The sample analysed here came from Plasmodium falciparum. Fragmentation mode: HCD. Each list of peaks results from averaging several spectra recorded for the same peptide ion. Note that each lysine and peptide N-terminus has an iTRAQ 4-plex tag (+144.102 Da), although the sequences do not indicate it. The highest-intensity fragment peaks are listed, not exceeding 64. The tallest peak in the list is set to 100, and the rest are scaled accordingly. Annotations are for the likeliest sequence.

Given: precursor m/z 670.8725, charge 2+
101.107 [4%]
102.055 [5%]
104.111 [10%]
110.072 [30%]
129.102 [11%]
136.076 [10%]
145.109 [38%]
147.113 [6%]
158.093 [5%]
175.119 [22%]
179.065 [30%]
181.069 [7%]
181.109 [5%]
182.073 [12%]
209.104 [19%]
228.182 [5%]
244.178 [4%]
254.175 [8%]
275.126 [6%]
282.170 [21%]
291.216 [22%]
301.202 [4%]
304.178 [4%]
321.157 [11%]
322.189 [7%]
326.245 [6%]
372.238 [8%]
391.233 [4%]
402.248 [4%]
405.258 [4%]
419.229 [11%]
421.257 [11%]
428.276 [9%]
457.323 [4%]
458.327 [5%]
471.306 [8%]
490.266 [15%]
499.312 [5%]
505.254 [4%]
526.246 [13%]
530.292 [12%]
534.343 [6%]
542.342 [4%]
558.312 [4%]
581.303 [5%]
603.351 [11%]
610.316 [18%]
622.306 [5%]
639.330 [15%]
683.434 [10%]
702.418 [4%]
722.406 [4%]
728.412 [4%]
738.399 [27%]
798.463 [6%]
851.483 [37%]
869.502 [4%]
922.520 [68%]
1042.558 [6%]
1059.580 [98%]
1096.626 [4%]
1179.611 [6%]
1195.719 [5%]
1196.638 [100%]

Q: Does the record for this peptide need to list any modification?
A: No reportable modification.

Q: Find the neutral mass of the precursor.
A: 1339.730 Da, i.e. (m/z − 1.00728) × 2.

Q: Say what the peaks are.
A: imm. H = 110.072, imm. Y = 136.076, cleaved tag = 145.109, y1-NH3 = 158.093, y1 = 175.119, internal HA-CO = 181.109, internal HA = 209.104, a1 = 254.175, b1 = 282.170, y2-NH3 = 321.157, internal HAI = 322.189, internal IVL = 326.245, a2 = 391.233, b2 = 419.229, internal HAIV = 421.257, b3 = 490.266, y4 = 526.246, y9^2 = 530.292, b4 = 603.351, y5-NH3 = 622.306, y5 = 639.330, b5 = 702.418, y6 = 738.399, y7 = 851.483, y8 = 922.520, y9-NH3 = 1042.558, y9 = 1059.580

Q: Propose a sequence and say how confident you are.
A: HHAIVLGMYR
Assignment confidence: 99%

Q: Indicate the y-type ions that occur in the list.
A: y1, y4, y5, y6, y7, y8 and y9.

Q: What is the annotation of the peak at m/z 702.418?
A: m/z 702.418 corresponds to b5, i.e. the first 5 residues (HHAIV), charge 1+.